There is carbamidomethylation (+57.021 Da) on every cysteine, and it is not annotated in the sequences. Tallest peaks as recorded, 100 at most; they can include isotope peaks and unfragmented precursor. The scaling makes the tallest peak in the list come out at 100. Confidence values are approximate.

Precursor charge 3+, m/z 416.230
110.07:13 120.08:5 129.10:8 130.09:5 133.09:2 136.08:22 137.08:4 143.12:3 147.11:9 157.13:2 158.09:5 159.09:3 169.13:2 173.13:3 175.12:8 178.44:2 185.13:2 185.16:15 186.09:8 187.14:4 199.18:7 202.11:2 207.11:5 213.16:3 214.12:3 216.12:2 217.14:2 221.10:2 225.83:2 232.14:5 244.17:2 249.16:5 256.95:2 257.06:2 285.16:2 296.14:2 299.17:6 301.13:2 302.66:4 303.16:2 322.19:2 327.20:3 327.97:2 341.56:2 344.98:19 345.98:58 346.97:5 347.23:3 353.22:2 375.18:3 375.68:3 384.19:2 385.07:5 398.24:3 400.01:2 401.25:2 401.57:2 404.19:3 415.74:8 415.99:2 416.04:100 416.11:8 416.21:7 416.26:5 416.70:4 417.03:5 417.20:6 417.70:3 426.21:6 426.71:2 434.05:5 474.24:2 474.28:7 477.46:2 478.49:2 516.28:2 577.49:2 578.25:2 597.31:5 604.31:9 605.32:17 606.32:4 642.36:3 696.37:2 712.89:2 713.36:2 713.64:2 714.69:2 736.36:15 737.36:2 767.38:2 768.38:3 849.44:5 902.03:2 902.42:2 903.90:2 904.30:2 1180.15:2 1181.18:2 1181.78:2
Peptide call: LVNALMMK[GG]GR
Reliability: 0.99
Chemical formula: C52H95N17O14S2 | Share of listed intensity explained: 18% | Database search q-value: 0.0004 | Protein match: 40s ribosomal protein s5-1 (A0A0F7SQ88) | Observed mass: 1245.668 Da
What each peak is:
y1: 175.12
y2: 232.14
y3: 474.28
y4: 605.32
y5: 736.36
y6: 849.44
b2: 213.16
b3: 327.20
b4: 398.24
b6: 642.36
y1-17: 158.09
a2: 185.16
internal VNA: 285.16
internal NAL: 299.17
y4 13C: 606.32
y5 13C: 737.36

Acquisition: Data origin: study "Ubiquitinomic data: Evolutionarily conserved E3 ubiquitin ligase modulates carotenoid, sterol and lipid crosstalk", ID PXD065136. Organism: Phaffia rhodozyma. Experimental condition: strain: CBS 6938; material: cells; time: 12 h culture; extract: K-ε-GG ubiquitin remnant peptide enrichment. Cleaved with trypsin. Fragment spectra were generated by HCD and measured on Q Exactive HF-X.